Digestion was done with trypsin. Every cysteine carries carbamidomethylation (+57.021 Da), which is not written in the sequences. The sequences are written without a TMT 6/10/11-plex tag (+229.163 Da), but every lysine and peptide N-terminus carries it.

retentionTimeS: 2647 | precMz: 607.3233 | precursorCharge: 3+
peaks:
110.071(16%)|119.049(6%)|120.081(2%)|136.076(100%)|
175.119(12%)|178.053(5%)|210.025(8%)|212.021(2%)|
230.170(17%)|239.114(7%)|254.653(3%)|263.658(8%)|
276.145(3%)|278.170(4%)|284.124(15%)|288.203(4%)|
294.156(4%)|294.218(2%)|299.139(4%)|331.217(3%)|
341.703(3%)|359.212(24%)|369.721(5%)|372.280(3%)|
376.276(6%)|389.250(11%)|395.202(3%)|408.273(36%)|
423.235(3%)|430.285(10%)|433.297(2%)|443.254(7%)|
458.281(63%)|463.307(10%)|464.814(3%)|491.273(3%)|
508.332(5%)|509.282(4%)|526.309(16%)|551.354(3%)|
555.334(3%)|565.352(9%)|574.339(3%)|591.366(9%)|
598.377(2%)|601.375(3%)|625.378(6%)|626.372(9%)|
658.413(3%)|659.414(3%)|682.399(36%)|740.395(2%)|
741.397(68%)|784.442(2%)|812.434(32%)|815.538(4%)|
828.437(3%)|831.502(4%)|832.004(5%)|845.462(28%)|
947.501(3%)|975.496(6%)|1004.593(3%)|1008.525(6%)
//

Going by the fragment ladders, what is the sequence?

The precursor has m/z 607.3233 and charge 3+, which gives a neutral mass of 1818.948 Da.

y fragments, read from the C-terminus, starting with one water and one proton (19.018):
y1 175.119: +156.101 = R
y2 288.203: +113.084 = L/I
y3 389.250: +101.047 = T
y4 526.309: +137.059 = H
y5 625.378: +99.069 = V
y6 682.399: +57.021 = G
y7 845.462: +163.063 = Y
y8 1008.525: +163.063 = Y
Gap between the last y ion and the whole peptide (MH+): 811.43 = a gap of unknown composition

b ladder as read from the N-terminus, with a proton (1.007) as the base:
b1 359.212: +358.205 = E with the terminal +229.16
b2 458.281: +99.069 = V
b3 555.334: +97.053 = P
b4 626.372: +71.038 = A
b5 741.397: +115.025 = D
b6 812.434: +71.037 = A
b7 975.496: +163.062 = Y

Matched to EVPADAYYGVHTLR, 1818.947 Da calc. These steps cannot tell L from I.

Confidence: secure
Peak assignments: 136.076 [imm. Y]; 741.397 [b5]; 458.281 [b2]; 682.399 [y6]; 812.434 [b6]; 845.462 [y7]; 359.212 [b1]; 230.170 [intact tag]; 526.309 [y4]; 110.071 [imm. H]; 284.124 [int PAD]; 175.119 [y1]; 389.250 [y3]; 430.285 [a2]; 626.372 [b4]; 263.658 [y4++]; 239.114 [int HT]; 975.496 [b7]; 625.378 [y5]; 1008.525 [y8]; 509.282 [y4-NH3]; 294.156 [int GVH]; 288.203 [y2]; 423.235 [y7++]; 254.653 [y4-H2O++]; 341.703 [y6++]; 331.217 [a1]; 395.202 [int GVHT]; 828.437 [y7-NH3]; 555.334 [b3]; 947.501 [a7]; 598.377 [a4]; 784.442 [a6]